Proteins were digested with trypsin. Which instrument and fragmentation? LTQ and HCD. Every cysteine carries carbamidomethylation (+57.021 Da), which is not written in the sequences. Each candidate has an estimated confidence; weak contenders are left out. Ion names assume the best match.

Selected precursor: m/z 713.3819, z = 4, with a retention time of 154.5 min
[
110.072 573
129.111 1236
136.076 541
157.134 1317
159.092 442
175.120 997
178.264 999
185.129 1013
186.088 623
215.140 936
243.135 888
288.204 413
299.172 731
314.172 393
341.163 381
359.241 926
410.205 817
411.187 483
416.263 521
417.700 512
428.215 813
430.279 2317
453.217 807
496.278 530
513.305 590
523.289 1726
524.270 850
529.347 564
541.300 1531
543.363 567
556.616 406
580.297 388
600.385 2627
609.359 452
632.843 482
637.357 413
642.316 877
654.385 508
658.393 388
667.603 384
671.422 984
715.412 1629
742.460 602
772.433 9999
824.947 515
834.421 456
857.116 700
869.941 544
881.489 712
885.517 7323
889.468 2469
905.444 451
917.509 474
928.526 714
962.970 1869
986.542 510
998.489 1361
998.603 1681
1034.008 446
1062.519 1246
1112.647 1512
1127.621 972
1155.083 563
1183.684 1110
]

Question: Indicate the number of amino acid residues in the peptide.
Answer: 29 residues long.

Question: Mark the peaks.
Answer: y(1) +R 175.120; y(3) +IA 359.241; y(4) +A 430.279; y(5) +L 543.363; y(6) +G 600.385; y(7) +A 671.422; y(8) +A 742.460; y(10) +AD 928.526; y(13) +GAA 1127.621; y(14)++ +H 632.843; y(18)++ 824.947; y(19)++ +I 881.489; y(26)+++ 857.116; y(27)+++ +P 889.468; b(2) +IA 185.129; a(2) 157.134; int. PGW 341.163; Imm-H 110.072; Imm-W 159.092

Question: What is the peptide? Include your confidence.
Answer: IAPGWLENHAILAAEHGAAADAAGLAIAR
Match confidence: 99%
Looks chimeric with: ELANLLGGEIQLR (2+, m/z 713.41): b(2) 243.135; y(2) 288.204; b(3) 314.172; y(3) 416.263; b(4) 428.215; y(4) 529.347; b(5) 541.300; b(6) 654.385; y(5) 658.393; y(6) 715.412; y(7) 772.433; y(8) 885.517; y(9) 998.603; y(10) 1112.647; y(11) 1183.684